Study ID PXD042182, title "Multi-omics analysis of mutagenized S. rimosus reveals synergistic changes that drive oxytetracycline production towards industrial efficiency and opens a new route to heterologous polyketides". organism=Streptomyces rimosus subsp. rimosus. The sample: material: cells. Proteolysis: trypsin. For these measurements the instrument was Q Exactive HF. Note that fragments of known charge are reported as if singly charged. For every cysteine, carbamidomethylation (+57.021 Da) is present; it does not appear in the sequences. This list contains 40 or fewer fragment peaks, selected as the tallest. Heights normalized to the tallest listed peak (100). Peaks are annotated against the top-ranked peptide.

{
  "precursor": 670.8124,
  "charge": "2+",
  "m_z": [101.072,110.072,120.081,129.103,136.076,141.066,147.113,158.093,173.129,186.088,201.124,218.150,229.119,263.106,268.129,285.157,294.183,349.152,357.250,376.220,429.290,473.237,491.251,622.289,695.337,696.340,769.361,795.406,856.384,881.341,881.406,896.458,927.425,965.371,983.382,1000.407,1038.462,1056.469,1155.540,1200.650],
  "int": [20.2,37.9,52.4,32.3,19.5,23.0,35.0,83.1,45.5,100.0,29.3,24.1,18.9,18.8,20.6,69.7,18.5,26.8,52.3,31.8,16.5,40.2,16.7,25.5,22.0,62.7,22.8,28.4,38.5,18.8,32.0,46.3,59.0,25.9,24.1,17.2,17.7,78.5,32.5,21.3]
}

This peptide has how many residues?
13 residues.

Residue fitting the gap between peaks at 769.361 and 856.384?
The gap amounts to 87.023; the matching residue is serine (S) at residue mass 87.032.

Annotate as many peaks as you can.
{"y_1": 147.11, "y_2": 218.15, "y_4": 376.22, "y_5": 491.25, "y_6": 622.29, "y_7": 769.36, "y_8": 856.38, "y_9": 927.43, "y_10": 1056.47, "y_11": 1155.54, "b_2": 186.09, "b_3": 285.16, "y_1-18": 129.10, "y_2-17": 201.12, "y_5-18": 473.24, "y_10-18": 1038.46, "b_3-17": 268.13, "a_2": 158.09, "int(VE)": 229.12, "immonium F": 120.08}

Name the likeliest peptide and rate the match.
NAVEASFMDSAAK, probability 99%